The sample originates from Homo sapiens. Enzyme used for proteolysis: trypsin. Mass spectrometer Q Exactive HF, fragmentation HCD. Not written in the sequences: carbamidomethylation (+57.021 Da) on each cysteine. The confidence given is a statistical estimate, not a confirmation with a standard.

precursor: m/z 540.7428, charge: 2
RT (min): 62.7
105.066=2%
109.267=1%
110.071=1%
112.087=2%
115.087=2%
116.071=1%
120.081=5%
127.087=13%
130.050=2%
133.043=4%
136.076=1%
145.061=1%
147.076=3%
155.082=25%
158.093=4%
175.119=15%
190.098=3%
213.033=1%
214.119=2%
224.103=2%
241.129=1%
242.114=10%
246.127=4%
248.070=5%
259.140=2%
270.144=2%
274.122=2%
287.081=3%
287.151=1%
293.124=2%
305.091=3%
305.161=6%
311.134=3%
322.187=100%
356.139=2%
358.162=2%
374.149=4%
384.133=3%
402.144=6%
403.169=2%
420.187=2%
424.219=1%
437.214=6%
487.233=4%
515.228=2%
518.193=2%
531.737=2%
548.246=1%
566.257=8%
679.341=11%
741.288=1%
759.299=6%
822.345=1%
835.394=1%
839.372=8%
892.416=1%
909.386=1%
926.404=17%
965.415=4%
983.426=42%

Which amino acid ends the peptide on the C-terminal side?
Arginine, R.

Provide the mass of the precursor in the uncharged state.
1079.471 Da, i.e. (m/z − 1.00728) × 2.

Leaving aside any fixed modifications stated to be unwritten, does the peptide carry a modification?
No.

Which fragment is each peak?
175.12 = y_1; 322.19 = y_2; 437.21 = y_3; 566.26 = y_4; 679.34 = y_5; 839.37 = y_6; 420.19 = y_6^2; 926.40 = y_7; 983.43 = y_8; 155.08 = b_2; 242.11 = b_3; 402.14 = b_4; 515.23 = b_5; 759.30 = b_7; 158.09 = y_1-NH3; 305.16 = y_2-NH3; 548.25 = y_4-H2O; 822.35 = y_6-NH3; 909.39 = y_7-NH3; 965.42 = y_8-H2O; 224.10 = b_3-H2O; 384.13 = b_4-H2O; 741.29 = b_7-H2O; 127.09 = a_2; 214.12 = a_3; 374.15 = a_4; 487.23 = a_5; 531.74 = parent-H2O^2; 145.06 = internal GS; 246.13 = internal CL-CO; 248.07 = internal SC; 274.12 = internal CL; 287.08 = internal GSC-H2O; 305.09 = internal GSC; 358.16 = internal LED; 518.19 = internal CLED; 112.09 = imm(R-NH3); 120.08 = imm(F); 133.04 = imm(C(cam))

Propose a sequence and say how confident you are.
PGSCLEDFR
Posterior probability: 99%

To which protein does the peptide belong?
Collagen alpha-2(IV) chain (COL4A2, P08572), residues 1643 to 1651 (not unique: other genes encoding it, 2).